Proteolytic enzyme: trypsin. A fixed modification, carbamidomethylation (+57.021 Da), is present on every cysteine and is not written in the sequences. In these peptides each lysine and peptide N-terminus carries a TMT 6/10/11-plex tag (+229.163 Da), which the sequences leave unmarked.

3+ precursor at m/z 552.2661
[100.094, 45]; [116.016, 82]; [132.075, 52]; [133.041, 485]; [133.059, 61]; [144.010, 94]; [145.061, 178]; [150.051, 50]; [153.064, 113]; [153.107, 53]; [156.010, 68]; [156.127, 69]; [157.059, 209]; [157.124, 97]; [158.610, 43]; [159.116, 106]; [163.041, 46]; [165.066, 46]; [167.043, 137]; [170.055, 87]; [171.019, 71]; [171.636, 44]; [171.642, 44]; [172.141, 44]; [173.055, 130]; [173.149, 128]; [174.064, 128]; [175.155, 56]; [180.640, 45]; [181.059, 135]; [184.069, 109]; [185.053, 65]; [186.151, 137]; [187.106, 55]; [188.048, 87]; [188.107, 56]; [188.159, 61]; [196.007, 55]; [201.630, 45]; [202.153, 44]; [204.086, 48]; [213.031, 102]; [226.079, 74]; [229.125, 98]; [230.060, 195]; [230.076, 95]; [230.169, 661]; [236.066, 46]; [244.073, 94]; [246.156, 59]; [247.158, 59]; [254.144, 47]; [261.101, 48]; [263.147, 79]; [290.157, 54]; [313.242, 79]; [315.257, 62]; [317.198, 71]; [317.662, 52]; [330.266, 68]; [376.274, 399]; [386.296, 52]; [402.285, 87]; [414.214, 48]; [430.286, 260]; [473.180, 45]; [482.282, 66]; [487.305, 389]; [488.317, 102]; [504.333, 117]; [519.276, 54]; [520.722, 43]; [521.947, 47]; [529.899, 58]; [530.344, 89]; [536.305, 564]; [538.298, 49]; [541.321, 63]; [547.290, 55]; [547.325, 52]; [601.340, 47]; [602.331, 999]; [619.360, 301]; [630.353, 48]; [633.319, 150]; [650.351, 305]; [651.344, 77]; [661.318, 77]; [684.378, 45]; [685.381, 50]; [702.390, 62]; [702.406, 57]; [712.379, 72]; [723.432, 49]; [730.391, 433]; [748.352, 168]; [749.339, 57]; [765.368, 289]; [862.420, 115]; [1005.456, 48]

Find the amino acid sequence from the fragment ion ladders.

For precursor m/z 552.2661 and charge 3+: neutral mass 1653.776 Da.

y series (read from the C-terminus; start 19.018, water plus a proton):
y1 376.274: +357.256 = K(+229.16)
y2 536.305: +160.031 = C(+57.02)
y3 650.351: +114.046 = N
y4 765.368: +115.017 = D
Remainder from the last y ion to MH+: 889.42 = a gap of unknown composition

b fragments, read from the N-terminus, starting with one proton (1.007):
b1 317.198: +316.191 = S with the terminal +229.16
b2 430.286: +113.088 = L/I
b3 487.305: +57.019 = G
b4 602.331: +115.026 = D
b5 730.391: +128.060 = Q
b7 1005.456: +275.065 = a gap that may be C(+57.02) + D (this step gives no order)
Last b ion to whole peptide (MH+, less water): 631.32 = a gap of unknown composition

Between the cleavages of b 730.391 and y 765.368, by the precursor mass: 160.03 = C(+57.02)

The spectrum matches SLGDQCDNCK, whose calculated mass is 1653.786 Da. Telling L from I takes more than these masses.

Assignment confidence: 99%
Annotation: 376.274 (y1); 536.305 (y2); 650.351 (y3); 765.368 (y4); 317.198 (b1); 430.286 (b2); 487.305 (b3); 602.331 (b4); 730.391 (b5); 1005.456 (b7); 519.276 (y2-NH3); 633.319 (y3-NH3); 748.352 (y4-NH3); 712.379 (b5-H2O); 402.285 (a2); 702.390 (a5); 133.041 (C(cam) immonium); 230.169 (tag ion)